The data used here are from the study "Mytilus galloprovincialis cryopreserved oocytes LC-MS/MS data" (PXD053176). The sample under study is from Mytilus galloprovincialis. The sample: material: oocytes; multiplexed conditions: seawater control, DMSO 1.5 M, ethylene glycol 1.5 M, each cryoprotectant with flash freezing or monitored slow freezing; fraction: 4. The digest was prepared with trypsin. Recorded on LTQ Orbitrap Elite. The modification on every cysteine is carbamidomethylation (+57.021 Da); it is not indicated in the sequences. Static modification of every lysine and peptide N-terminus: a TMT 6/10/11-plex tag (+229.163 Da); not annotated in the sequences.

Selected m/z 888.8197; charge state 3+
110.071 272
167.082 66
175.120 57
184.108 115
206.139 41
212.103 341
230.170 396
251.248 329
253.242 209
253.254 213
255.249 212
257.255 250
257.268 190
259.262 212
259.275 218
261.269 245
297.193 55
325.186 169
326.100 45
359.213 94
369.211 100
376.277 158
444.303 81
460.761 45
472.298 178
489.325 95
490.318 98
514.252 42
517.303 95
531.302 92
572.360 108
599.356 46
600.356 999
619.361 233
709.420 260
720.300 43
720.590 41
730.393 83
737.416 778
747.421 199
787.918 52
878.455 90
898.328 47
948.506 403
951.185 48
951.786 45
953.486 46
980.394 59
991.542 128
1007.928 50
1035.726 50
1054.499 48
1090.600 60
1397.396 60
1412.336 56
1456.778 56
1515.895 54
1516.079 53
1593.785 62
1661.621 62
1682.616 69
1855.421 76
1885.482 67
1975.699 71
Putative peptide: ELQHPNIVGLEDVLMQENK
Confidence in the match: 99%
Intensity explained: 58%
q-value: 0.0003
Measured neutral mass: 2663.437 Da
Order not fixed by the main ion series: P5-N6, V8-D12
Annotated peaks: imm(H) (110.071) | int(PN-CO) (184.108) | int(PN) (212.103) | tag ion (230.170) | int(PNI) (325.186) | b1 (359.213) | b4^2+ (369.211) | y1 (376.277) | a2 (444.303) | b2 (472.298) | y2 (490.318) | b7^2+ (531.302) | a3 (572.360) | b3 (600.356) | y3 (619.361) | a4 (709.420) | y4-NH3 (730.393) | b4 (737.416) | y4 (747.421) | b12^2+ (787.918) | y5 (878.455) | b6 (948.506) | y6 (991.542)